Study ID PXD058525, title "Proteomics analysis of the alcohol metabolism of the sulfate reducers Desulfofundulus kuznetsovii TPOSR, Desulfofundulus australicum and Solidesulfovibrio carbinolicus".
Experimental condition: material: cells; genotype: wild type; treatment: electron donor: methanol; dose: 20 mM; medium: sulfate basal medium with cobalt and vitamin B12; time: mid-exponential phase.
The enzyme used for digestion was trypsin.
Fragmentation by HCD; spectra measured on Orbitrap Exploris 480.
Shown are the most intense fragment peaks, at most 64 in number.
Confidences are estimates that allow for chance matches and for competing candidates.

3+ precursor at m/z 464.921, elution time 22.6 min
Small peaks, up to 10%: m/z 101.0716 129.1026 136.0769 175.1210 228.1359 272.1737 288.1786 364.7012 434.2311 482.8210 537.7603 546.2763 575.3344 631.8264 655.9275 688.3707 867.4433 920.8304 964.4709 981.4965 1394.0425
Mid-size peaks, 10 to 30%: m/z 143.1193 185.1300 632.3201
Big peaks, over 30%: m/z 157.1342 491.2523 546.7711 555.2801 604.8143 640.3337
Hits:
* LAVQNYEFRPR, almost certain
Mods: none
Elemental formula: C63H97N19O17
Calculated monoisotopic mass: 1391.7310 Da
Share of listed intensity explained: 87%
Protein: diguanylate cyclase (C3Y92_13185, A0A4P6HVH0)
Explained peaks: 101.07 (imm. Q) | 136.08 (imm. Y) | 157.13 (a2) | 175.12 (y1) | 185.13 (b2) | 228.14 (internal VQ) | 272.17 (y2) | 288.18 (y4 2+) | 434.23 (y6 2+) | 491.25 (y7 2+) | 546.28 (y8-H2O 2+) | 546.77 (y8-NH3 2+) | 555.28 (y8 2+) | 604.81 (y9 2+) | 631.83 (y10-NH3 2+) | 640.33 (y10 2+) | 867.44 (y6) | 964.47 (y7-NH3) | 981.50 (y7)